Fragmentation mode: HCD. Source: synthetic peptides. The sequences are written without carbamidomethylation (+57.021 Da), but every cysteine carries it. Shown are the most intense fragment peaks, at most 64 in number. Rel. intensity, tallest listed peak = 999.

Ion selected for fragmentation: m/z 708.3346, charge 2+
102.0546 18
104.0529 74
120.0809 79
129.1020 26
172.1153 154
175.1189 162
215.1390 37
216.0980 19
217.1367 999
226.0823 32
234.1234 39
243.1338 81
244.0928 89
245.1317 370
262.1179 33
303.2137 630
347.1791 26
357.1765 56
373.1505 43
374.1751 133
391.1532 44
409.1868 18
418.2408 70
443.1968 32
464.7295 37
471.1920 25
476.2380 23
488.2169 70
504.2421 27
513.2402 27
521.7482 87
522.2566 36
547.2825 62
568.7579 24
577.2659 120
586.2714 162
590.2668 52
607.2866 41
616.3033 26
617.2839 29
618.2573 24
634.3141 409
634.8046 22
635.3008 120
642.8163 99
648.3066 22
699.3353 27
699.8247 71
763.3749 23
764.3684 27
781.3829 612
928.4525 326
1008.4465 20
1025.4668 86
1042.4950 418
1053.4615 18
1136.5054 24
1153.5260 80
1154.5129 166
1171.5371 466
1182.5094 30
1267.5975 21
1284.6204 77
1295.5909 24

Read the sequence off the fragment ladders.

The precursor is at m/z 708.3346, its charge is 2+, and its neutral mass is 1414.655 Da.

y-ion ladder, read starting at the C-terminus, from H2O plus a proton (19.018):
y1 175.1189: +156.1011 = R
y2 303.2137: +128.0948 = K
y3 418.2408: +115.0271 = D
y4 547.2825: +129.0417 = E
y5 634.3141: +87.0316 = S
y6 781.3829: +147.0688 = F
y7 928.4525: +147.0696 = F
y8 1042.4950: +114.0425 = N
y9 1171.5371: +129.0421 = E
y10 1284.6204: +113.0833 = L/I
Step from the last y ion to MH+: 131.04 = M

Take a proton (1.007) as the start and read the b series from the N-terminus:
b2 245.1317: +244.1244 = a gap (could be F + P, or L/I + M, in either order)
b3 374.1751: +129.0434 = E
b4 488.2169: +114.0418 = N

So the match is MLENFFSEDKR, and its mass works out to 1414.655 Da. The masses do not tell L from I, so that choice is not read from the ladders.

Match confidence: 99%
Peak assignments: 175.1189: y1, 303.2137: y2, 418.2408: y3, 547.2825: y4, 634.3141: y5, 781.3829: y6, 928.4525: y7, 464.7295: y7++, 1042.4950: y8, 521.7482: y8++, 1171.5371: y9, 586.2714: y9++, 1284.6204: y10, 642.8163: y10++, 245.1317: b2, 374.1751: b3, 488.2169: b4, 616.3033: y5-H2O, 763.3749: y6-H2O, 1025.4668: y8-NH3, 513.2402: y8-NH3++, 1153.5260: y9-H2O, 1154.5129: y9-NH3, 577.2659: y9-H2O++, 1267.5975: y10-NH3, 471.1920: b4-NH3, 618.2573: b5-NH3, 217.1367: a2, 699.3353: precursor-H2O++, 699.8247: precursor-NH3++, 215.1390: internal-LE-CO, 216.0980: internal-EN-CO, 226.0823: internal-EN-H2O, 234.1234: internal-NF-CO, 243.1338: internal-LE, 244.0928: internal-EN, 262.1179: internal-NF, 357.1765: internal-LEN, 409.1868: internal-NFF, 504.2421: internal-LENF, 102.0546: imm E, 104.0529: imm M, 120.0809: imm F